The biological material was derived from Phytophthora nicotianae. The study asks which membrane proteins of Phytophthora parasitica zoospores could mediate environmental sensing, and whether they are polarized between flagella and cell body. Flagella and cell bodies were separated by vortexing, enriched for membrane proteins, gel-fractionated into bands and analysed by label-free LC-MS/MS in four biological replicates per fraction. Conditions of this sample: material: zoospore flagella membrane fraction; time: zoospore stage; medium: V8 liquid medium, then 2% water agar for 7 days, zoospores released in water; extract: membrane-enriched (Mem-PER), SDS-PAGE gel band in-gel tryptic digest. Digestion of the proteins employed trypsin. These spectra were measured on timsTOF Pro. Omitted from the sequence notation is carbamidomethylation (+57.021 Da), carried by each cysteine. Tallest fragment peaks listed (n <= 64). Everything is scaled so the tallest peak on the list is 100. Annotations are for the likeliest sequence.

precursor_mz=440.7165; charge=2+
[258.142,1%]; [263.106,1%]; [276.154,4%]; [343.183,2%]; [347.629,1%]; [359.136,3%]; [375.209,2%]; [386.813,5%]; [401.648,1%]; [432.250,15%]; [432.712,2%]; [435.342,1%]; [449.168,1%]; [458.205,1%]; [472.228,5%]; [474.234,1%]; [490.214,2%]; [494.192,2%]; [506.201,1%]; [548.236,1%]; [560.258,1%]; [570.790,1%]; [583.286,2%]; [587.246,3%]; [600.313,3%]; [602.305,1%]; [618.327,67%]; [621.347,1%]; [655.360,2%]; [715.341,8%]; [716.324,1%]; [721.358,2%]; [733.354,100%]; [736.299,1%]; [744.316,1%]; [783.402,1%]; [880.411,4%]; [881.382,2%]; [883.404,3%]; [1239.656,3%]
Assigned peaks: 276.154 [y2 +EK]; 432.250 [y4 +GV]; 618.327 [y5 +W]; 733.354 [y6 +D]; 263.106 [b2 +FD]; 506.201 [b4 +WG]; 258.142 [y2-H2O]; 600.313 [y5-H2O]; 715.341 [y6-H2O]; 716.324 [y6-NH3]; 359.136 [int DWG]; 458.205 [int DWGV]
Rank 1: FDWGVEK (confident)
Precursor error: +6.6 ppm
Cleavages seen: 5 of 6
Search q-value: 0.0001
Taxon: Phytophthora nicotianae
Precursor neutral mass: 879.418 Da
Residues whose order the peaks leave open: E6-K7